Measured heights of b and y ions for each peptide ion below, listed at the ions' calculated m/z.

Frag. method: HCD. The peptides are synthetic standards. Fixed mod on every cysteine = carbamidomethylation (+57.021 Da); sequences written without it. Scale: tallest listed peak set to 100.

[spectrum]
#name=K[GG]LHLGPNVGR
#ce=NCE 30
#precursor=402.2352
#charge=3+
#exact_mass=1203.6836
m/z;relative abundance;label
116.574;1;y2²⁺
166.108;2;y3²⁺
175.119;29;y1
232.140;44;y2
247.148;4;b3²⁺
271.656;45;y5²⁺
300.167;17;y6²⁺
303.690;23;b4²⁺
331.209;40;y3
356.229;3;b2
356.709;4;y7²⁺
425.238;65;y8²⁺
445.252;51;y4
481.780;13;y9²⁺
493.288;14;b3
542.305;50;y5
599.326;100;y6
606.372;25;b4
663.394;4;b5
712.410;47;y7
849.469;17;y8
874.489;3;b7
962.553;3;y9

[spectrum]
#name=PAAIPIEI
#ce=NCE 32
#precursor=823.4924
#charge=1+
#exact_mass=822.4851
m/z;relative abundance;label
169.097;14;b2
240.134;100;b3
261.145;12;y2
353.218;34;b4
374.229;5;y3
450.271;13;b5
471.281;89;y4
563.355;4;b6
584.365;6;y5
692.398;6;b7

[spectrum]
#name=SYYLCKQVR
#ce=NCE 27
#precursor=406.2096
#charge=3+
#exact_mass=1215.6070
m/z;relative abundance;label
175.119;8;y1
251.103;10;b2
265.674;1;y4²⁺
274.187;5;y2
345.689;32;y5²⁺
402.231;43;y6²⁺
414.166;2;b3
483.763;100;y7²⁺
530.341;17;y4
565.295;14;y8²⁺
690.372;37;y5
803.456;9;y6

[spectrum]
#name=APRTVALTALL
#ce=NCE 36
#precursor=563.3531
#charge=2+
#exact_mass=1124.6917
m/z;relative abundance;label
132.102;7;y1
245.186;21;y2
263.161;2;b5²⁺
298.679;5;b6²⁺
325.198;2;b3
355.221;4;b7²⁺
405.745;8;b8²⁺
426.246;1;b4
441.264;4;b9²⁺
525.314;12;b5
596.352;29;b6
709.436;26;b7
810.483;34;b8
881.520;100;b9
994.604;9;b10

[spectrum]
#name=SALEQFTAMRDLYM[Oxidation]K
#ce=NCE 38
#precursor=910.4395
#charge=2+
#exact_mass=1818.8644
m/z;relative abundance;label
147.113;38;y1
159.076;73;b2
272.160;100;b3
294.148;48;y2
401.203;48;b4
457.212;7;y3
529.262;14;b5
570.296;6;y4
676.330;5;b6
841.424;5;y6
972.464;8;y7
1043.501;15;y8
1144.549;26;y9
1250.583;38;b11
1291.617;23;y10
1363.667;13;b12
1419.676;7;y11

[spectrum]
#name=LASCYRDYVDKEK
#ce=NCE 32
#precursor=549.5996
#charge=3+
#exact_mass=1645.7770
m/z;relative abundance;label
147.113;7;y1
185.128;19;b2
276.155;9;y2
404.250;12;y3
519.277;6;y4
608.304;5;y9²⁺
618.346;2;y5
686.322;1;b11²⁺
688.319;9;y10²⁺
731.835;100;y11²⁺
751.356;1;b6
767.354;76;y12²⁺
781.409;3;y6

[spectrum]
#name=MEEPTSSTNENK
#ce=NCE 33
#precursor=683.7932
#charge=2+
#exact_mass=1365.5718
m/z;relative abundance;label
147.113;5;y1
261.090;87;b2
261.156;8;y2
390.133;28;b3
390.198;4;y3
440.704;2;y8²⁺
489.230;30;y9²⁺
504.241;10;y4
605.289;12;y5
692.321;16;y6
779.353;27;y7
880.401;19;y8
977.453;100;y9
1106.496;16;y10
1235.539;5;y11

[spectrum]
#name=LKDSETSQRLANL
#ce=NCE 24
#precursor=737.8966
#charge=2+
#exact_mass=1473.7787
m/z;relative abundance;label
242.186;43;b2
246.145;18;y2
317.182;7;y3
357.213;26;b3
430.266;6;y4
444.245;5;b4
523.267;2;b9²⁺
573.288;22;b5
579.809;16;b10²⁺
586.367;15;y5
615.328;70;b11²⁺
672.349;94;b12²⁺
674.336;11;b6
681.355;73;y12²⁺
714.426;10;y6
761.368;5;b7
801.458;24;y7
889.426;7;b8
902.505;37;y8
1031.548;14;y9
1045.527;10;b9
1118.580;31;y10
1158.611;9;b10
1229.648;18;b11
1233.607;100;y11

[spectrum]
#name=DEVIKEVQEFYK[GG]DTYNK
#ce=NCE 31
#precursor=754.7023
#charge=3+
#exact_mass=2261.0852
m/z;relative abundance;label
147.113;16;y1
245.077;100;b2
261.156;27;y2
344.145;53;b3
424.219;13;y3
441.719;8;y6²⁺
457.229;13;b4
471.251;6;b8²⁺
523.251;24;y7²⁺
525.267;27;y4
535.772;7;b9²⁺
585.324;3;b5
596.785;14;y8²⁺
609.306;1;b10²⁺
640.294;40;y5
661.307;2;y9²⁺
714.367;16;b6
725.336;2;y10²⁺
774.870;2;y11²⁺
811.907;2;b12²⁺
813.435;19;b7
839.391;2;y12²⁺
869.420;3;b13²⁺
882.432;39;y6
903.439;21;y13²⁺
941.494;11;b8
959.981;17;y14²⁺
1009.515;9;y15²⁺
1045.495;32;y7
1070.536;18;b9
1192.563;13;y8
1217.605;6;b10
1321.606;8;y9
1380.668;3;b11
1449.664;2;y10